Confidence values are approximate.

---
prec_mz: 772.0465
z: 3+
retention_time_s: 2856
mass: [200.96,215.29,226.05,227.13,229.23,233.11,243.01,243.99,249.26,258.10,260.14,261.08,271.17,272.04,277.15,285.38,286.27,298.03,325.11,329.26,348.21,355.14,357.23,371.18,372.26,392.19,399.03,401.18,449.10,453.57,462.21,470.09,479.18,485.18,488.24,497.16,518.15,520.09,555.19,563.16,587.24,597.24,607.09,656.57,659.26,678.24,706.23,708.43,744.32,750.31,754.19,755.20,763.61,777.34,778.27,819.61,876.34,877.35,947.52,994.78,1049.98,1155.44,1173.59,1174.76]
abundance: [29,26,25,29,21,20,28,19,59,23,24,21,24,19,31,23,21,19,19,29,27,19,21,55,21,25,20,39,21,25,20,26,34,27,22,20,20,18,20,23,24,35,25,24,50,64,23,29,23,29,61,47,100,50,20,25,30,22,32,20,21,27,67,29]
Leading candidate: IYTALDPYMQNQVVAQMNSK
Certainty: 0.98
Other contenders: n/a
Formula: C101H160N26O32S2
Monoisotopic mass: 2313.1133 Da
Mass error: +1.9 ppm
Bond coverage: 8 of 19
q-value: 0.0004
Protein's organism: Bacillus subtilis
Order not shown by the fragments: I1-Y2, T3-A4, L5-D6, P7-Q12, A15-Q16, N18-K20
Ion assignments: [(249.26, "a(2)"), (277.15, "b(2)"), (348.21, "y(3)"), (449.10, "b(4)"), (479.18, "y(4)"), (659.26, "b(6)-H2O"), (678.24, "y(6)"), (777.34, "y(7)"), (778.27, "y(7)+i"), (819.61, "y(14)²⁺"), (876.34, "y(8)")]

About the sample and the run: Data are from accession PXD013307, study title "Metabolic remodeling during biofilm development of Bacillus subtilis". The material is from Bacillus subtilis subsp. subtilis NCIB 3610 = ATCC 6051 = DSM 10. Sample details: strain: NCIB 3610; material: pellicle biofilm cells; time: 28 h. The protease used was trypsin. Fragmentation was carried out by HCD. Fragment tolerance: 0.5 m/z.